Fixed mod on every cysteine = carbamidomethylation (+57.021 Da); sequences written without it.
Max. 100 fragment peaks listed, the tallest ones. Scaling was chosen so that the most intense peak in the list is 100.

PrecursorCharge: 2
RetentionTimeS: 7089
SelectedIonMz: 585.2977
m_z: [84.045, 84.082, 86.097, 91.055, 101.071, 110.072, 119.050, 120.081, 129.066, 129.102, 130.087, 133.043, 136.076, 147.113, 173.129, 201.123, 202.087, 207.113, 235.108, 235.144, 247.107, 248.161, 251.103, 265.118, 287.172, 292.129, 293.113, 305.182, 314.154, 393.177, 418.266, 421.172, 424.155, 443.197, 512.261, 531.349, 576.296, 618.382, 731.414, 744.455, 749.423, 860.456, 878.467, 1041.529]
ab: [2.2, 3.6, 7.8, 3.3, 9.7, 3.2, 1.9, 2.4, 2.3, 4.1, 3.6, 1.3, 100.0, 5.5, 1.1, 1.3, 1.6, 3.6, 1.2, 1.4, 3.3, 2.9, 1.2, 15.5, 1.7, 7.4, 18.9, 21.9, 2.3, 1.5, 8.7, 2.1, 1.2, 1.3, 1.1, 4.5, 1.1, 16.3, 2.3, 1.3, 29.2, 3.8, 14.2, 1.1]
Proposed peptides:
  GAYEMSLIGTK (almost certain, 99%)
Modifications: none; Elemental formula: C51H84N12O17S; Calculated monoisotopic mass: 1168.5798 Da; Mass error: +0.9 ppm; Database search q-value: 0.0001; Order taken from the database: G1-A2
Peaks accounted for:
  84.045 imm E-18
  84.082 imm K-17
  86.097 imm L/I
  101.071 a(2)
  129.066 b(2)
  129.102 y(1)-18
  130.087 y(1)-17
  136.076 imm Y
  147.113 y(1)
  173.129 int. SL-28
  201.123 int. SL
  207.113 int. AY-28
  235.108 int. AY
  248.161 y(2)
  265.118 int. YE-28
  287.172 y(3)-18
  292.129 b(3)
  293.113 int. YE
  305.182 y(3)
  393.177 a(4)
  418.266 y(4)
  421.172 b(4)
  424.155 int. YEM
  512.261 y(9)-18(2+)
  531.349 y(5)
  576.296 parent-18(2+)
  618.382 y(6)
  731.414 y(7)-18
  749.423 y(7)
  860.456 y(8)-18
  878.467 y(8)
  1041.529 y(9)

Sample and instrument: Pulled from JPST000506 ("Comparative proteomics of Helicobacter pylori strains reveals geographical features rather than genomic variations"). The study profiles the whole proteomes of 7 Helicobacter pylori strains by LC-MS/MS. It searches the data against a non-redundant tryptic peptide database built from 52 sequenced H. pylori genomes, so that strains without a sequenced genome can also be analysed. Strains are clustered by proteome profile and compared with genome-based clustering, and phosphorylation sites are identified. Sample details: organism: Helicobacter pylori. Protease: trypsin.